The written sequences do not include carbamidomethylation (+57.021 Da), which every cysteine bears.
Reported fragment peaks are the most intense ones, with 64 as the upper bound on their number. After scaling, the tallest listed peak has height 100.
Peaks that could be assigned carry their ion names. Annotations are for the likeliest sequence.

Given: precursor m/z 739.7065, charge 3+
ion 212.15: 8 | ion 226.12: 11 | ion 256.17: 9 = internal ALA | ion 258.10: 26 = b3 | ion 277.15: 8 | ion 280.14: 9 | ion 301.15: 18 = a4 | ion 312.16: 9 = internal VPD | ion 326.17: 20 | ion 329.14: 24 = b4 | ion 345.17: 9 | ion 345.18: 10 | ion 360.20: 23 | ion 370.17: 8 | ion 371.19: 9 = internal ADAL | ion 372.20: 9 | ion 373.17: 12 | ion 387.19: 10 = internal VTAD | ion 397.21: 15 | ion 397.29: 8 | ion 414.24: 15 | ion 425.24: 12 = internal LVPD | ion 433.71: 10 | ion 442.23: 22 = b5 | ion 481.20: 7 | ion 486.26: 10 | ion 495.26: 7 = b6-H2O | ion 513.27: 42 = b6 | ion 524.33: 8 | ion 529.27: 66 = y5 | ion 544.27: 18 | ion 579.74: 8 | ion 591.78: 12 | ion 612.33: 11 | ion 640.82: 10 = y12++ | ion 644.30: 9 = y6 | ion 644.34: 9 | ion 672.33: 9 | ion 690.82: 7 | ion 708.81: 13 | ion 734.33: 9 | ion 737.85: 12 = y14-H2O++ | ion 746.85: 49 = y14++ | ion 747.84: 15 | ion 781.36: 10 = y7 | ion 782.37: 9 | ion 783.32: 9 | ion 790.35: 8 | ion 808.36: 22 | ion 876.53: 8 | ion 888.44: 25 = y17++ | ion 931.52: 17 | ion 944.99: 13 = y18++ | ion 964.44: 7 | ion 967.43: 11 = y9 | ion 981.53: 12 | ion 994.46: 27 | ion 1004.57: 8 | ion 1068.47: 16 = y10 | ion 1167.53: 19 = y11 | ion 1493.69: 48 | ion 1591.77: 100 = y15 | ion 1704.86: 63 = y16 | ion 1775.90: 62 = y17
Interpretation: AADALALVPDLVTADHDPAADR
Certainty: 99%
Theoretical neutral mass: 2216.1073 Da; Precursor error: -4.4 ppm; Matched intensity: 57%; Cleavages seen: 13 of 21; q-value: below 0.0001; From protein: Protein ImuB (imuB, B8H428); Protein's organism: Caulobacter vibrioides; Neutral mass: 2216.098 Da; Order taken from the database: A1-D3, P9-D10, A14-D15, P18-R22

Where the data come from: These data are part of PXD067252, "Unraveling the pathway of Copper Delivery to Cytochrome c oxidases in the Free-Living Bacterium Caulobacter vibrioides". Taxon: Caulobacter vibrioides NA1000. Sample details: strain: NA1000; material: whole cells. Enzymatic digestion was performed using trypsin. Acquisition was done on timsTOF Pro.